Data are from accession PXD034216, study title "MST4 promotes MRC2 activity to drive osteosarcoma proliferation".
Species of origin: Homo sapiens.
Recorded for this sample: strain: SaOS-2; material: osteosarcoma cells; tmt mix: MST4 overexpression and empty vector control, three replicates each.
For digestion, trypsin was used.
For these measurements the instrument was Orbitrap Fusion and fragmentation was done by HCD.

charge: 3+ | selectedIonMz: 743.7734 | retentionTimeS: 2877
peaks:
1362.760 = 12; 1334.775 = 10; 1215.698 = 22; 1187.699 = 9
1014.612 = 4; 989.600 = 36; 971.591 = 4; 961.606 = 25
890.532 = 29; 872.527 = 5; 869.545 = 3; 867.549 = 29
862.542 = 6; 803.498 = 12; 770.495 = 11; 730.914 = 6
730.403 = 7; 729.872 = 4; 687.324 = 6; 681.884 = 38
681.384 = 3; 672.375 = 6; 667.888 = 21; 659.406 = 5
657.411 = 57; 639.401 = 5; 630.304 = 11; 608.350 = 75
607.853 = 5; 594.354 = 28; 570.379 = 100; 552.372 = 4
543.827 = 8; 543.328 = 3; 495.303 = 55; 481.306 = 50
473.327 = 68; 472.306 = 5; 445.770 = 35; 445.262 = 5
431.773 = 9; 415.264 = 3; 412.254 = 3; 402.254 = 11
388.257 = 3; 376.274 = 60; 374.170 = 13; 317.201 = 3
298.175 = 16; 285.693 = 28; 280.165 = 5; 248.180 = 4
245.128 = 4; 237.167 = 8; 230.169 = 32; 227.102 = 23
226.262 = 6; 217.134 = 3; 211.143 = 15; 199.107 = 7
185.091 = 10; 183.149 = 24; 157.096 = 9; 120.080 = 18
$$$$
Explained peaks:
- 376.274: y1 +K[TMT6plex]
- 473.327: y2 +P
- 237.167: y2 2+
- 570.379: y3 +P
- 285.693: y3 2+
- 657.411: y4 +S
- 770.495: y5 +L
- 867.549: y6 +P
- 1014.612: y7 +F
- 317.201: b1 +[TMT6plex]-S
- 803.498: b3 +K[TMT6plex]E
- 402.254: b3 2+
- 890.532: b4 +S
- 445.770: b4 2+
- 989.600: b5 +V
- 495.303: b5 2+
- 543.827: b6 2+ +P
- 1215.698: b7 +E
- 608.350: b7 2+
- 1362.760: b8 +F
- 681.884: b8 2+
- 552.372: y3-H2O
- 639.401: y4-H2O
- 872.527: b4-H2O
- 971.591: b5-H2O
- 862.542: a4
- 961.606: a5
- 1187.699: a7
- 1334.775: a8
- 157.096: internal-SP-CO
- 183.149: internal-PL-CO
- 185.091: internal-SP
- 199.107: internal-PE-CO
- 211.143: internal-PL
- 217.134: internal-FP-CO
- 227.102: internal-PE
- 245.128: internal-FP
- 280.165: internal-PLS-H2O
- 298.175: internal-PLS
- 374.170: internal-PEF
- 120.080: imm. F
- 230.169: whole tag
Top candidate: [TMT6plex]-SK[TMT6plex]ESVPEFPLSPPK[TMT6plex]
Estimated confidence: 0.99
Formula: C95[13C]12H172N19[15N]3O28
Calculated mass: 2228.3025 Da
Error: -1.9 ppm
Explained intensity: 83%
Backbone bonds with an ion: 12 of 13
Source protein: Stathmin (STMN1, P16949)
Location: 28-41
Taxon: Homo sapiens
Neutral mass: 2228.298 Da